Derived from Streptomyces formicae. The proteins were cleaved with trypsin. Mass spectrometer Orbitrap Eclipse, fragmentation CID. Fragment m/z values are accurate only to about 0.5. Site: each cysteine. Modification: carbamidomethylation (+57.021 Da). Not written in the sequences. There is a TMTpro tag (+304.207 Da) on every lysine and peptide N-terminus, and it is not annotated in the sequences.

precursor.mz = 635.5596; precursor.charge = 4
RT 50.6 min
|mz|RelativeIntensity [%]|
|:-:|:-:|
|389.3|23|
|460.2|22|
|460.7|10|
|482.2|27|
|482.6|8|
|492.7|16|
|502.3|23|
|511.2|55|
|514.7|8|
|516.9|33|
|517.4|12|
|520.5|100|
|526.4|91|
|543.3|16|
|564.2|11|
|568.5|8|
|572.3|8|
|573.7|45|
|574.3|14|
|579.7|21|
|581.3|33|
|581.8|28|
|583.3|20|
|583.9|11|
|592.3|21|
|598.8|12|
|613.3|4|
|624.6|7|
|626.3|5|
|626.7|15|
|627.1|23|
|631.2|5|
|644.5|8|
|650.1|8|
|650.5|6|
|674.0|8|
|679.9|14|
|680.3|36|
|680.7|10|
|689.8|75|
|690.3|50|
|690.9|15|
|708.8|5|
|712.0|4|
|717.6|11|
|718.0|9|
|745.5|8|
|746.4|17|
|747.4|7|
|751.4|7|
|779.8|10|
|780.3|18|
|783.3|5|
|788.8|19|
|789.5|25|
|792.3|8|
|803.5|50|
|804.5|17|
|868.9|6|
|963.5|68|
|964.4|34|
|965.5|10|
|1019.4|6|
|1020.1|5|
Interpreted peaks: y(3) at 389.3, y(4) at 502.3, b(12)^3 at 526.4, y(10)^2 at 581.3, b(3) at 592.3, y(5)-H2O at 613.3, b(16)^3 at 680.3, b(10)^2 at 689.8, y(6) at 746.4, b(12)^2 at 788.8, b(5) at 792.3, y(7) at 803.5, y(7) isotope at 804.5, b(13)^2 at 868.9, y(8) at 963.5, y(8) isotope at 964.4, b(16)^2 at 1019.4
Candidate peptides:
- DGDAEVHHVNPTCGDEITLR - confident, 99%
Precursor mass error: -0.0 ppm
Matched intensity: 40%
Cleavages seen: 8 of 19
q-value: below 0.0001